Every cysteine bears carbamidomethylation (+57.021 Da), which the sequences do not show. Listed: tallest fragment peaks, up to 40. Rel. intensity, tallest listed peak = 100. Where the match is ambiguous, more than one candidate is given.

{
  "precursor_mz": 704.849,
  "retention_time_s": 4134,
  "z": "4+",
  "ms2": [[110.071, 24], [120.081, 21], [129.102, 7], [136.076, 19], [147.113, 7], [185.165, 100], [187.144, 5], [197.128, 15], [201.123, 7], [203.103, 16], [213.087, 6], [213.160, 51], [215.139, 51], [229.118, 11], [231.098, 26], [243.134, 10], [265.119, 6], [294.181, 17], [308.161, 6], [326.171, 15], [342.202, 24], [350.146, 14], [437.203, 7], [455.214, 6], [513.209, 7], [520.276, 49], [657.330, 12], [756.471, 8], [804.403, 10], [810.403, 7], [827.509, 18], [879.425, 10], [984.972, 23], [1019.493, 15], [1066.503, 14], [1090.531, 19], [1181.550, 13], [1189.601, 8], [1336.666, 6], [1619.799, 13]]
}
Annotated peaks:
147.11	y1
294.18	y2
520.28	y4
657.33	y5
804.40	y6
1019.49	y8
1090.53	y9
1189.60	y10
1336.67	y11
1619.80	y13
810.40	y13++
984.97	y16++
1066.50	y17++
1181.55	y19++
213.16	b2
342.20	b3
129.10	y1-H2O
185.17	a2
187.14	internal-IT-CO
197.13	internal-IT-H2O
201.12	internal-VE-CO
203.10	internal-TE-CO
213.09	internal-PD
215.14	internal-IT
229.12	internal-VE
231.10	internal-TE
243.13	internal-EI
350.15	internal-PDH
513.21	internal-YPDH
110.07	imm(H)
120.08	imm(F)
136.08	imm(Y)
Top hit: LVEITEYPDHPWFVASQFHPEFK 99%
PTMs: none; Chemical formula: C136H186N30O36; Theoretical neutral mass: 2815.3646 Da; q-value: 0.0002; Measured neutral mass: 2815.367 Da

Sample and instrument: Digestion enzyme: trypsin. The peptide ions were fragmented by HCD; the mass spectrometer was Orbitrap Exploris 480.